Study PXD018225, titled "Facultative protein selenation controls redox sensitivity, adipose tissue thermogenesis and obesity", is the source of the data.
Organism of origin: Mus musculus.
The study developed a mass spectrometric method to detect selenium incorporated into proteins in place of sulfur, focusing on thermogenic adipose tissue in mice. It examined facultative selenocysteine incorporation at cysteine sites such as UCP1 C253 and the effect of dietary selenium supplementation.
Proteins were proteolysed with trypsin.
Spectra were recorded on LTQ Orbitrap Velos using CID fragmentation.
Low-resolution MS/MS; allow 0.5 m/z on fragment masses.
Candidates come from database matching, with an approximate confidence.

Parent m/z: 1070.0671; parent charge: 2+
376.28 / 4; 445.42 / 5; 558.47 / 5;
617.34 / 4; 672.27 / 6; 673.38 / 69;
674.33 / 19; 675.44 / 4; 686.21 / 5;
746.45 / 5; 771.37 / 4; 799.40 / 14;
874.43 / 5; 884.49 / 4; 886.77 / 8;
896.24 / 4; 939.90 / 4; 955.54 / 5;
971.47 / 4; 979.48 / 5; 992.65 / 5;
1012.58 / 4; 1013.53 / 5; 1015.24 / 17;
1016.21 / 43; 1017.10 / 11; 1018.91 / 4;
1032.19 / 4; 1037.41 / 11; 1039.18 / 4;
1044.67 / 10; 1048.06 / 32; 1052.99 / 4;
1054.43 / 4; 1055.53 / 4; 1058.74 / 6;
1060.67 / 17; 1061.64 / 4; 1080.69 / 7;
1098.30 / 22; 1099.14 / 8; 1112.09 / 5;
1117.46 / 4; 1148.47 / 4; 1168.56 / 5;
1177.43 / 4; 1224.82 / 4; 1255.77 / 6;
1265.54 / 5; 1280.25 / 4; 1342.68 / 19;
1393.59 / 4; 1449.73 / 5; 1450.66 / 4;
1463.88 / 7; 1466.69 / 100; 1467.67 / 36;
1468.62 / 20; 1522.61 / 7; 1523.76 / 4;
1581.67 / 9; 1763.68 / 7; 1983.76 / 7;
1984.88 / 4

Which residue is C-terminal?
Lysine, K.

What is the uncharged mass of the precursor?
2138.120 Da, calculated as (m/z − 1.00728) × 2.

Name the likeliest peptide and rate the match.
{"[+229.1629]-SQLDPNSMYQELQK[+229.1629]": "99%"}

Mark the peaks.
y1 (376.28), y3 (617.34), b4 (673.38), b4 13C (674.33), y4 (746.45), y5 (874.43), b6 (884.49), b7 (971.47), y6 (1037.41), precursor-H2O^2+ (1060.67), y7 (1168.56), y8 (1255.77), b9 (1265.54), b10 (1393.59), y10-NH3 (1449.73), y10-NH3 13C (1450.66), y10 (1466.69), y10 13C (1467.67), b11 (1522.61), b11 13C (1523.76), y11 (1581.67), b13 (1763.68)

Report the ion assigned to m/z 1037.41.
For m/z 1037.41, the assignment is y6: the last 6 residues (YQELQK), charge 1+.

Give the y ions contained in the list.
y1, y3, y4, y5, y6, y7, y8, y10 and y11.

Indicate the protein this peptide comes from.
Long-chain fatty acid transport protein 1 (Slc27a1, Q60714), residues 561 to 574.

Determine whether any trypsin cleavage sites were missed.
Count: 0.